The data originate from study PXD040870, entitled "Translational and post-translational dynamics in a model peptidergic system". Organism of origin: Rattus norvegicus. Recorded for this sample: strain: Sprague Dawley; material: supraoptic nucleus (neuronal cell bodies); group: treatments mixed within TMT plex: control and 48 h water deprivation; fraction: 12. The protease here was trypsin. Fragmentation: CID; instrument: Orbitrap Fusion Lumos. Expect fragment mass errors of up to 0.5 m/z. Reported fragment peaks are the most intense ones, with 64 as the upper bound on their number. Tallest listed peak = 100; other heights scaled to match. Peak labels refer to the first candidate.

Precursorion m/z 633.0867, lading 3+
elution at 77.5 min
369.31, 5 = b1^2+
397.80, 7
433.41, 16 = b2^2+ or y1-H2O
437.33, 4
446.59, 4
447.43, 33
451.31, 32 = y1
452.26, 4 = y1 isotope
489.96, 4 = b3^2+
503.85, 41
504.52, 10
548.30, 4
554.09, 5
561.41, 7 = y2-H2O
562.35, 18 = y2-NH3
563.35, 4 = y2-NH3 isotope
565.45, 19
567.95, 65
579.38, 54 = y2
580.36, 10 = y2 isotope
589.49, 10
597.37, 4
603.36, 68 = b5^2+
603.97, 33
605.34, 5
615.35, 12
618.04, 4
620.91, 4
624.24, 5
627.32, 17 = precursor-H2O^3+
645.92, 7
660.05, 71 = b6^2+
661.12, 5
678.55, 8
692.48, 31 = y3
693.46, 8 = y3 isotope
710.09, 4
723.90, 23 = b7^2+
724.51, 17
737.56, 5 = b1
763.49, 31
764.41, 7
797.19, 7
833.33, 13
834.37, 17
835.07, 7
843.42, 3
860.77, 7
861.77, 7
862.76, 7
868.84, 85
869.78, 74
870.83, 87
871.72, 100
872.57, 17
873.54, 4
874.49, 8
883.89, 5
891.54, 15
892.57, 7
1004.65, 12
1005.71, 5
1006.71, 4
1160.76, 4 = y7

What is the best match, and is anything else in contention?
[+304.2071]-K[+304.2071]QLNLLQK[+304.2071]
Assignment confidence: secure

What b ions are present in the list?
b1, b3, b5, b6 and b7.

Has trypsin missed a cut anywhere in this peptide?
Missed sites: 1, after K1.